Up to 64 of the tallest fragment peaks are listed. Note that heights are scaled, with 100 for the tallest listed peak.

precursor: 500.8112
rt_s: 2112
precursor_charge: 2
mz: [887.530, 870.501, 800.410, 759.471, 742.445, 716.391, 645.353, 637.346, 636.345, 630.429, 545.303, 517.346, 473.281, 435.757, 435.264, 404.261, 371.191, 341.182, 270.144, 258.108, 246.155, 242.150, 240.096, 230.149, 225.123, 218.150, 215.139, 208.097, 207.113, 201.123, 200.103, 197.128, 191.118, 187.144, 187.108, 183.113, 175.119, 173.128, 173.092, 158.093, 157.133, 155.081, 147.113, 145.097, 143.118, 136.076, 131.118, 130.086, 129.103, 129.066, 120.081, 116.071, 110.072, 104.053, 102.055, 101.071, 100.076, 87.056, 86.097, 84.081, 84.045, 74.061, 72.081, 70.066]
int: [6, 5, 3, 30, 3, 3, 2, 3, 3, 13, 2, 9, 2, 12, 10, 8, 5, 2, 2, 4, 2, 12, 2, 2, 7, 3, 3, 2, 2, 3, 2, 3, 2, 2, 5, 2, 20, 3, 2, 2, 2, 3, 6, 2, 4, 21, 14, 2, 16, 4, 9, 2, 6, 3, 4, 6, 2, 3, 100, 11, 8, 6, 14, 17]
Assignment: IQELLTKR
Match confidence: confident, 99%
Molecular formula: C44H81N13O13 | Calculated monoisotopic mass: 999.6077 Da | Cleavages seen: 6 of 7 | Peptide ends: one end was not made by the enzyme | Order not shown by the fragments: T6-K7
What each peak is:
74.061 → imm T
84.045 → imm E-H2O
84.081 → imm K-NH3
86.097 → imm L/I
101.071 → imm Q
102.055 → imm E
158.093 → y1-NH3
175.119 → y1
187.144 → int LT-CO
197.128 → int LT-H2O
215.139 → int LT
225.123 → b2-NH3
230.149 → int TK
240.096 → int QE-H2O
242.150 → b2
258.108 → int QE
371.191 → b3
404.261 → y3
435.264 → y7-H2O++
435.757 → y7-NH3++
517.346 → y4
630.429 → y5
742.445 → y6-NH3
759.471 → y6
870.501 → y7-NH3
887.530 → y7

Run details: Enzyme used for proteolysis: trypsin. Acquisition details: instrument Q Exactive, fragmentation HCD.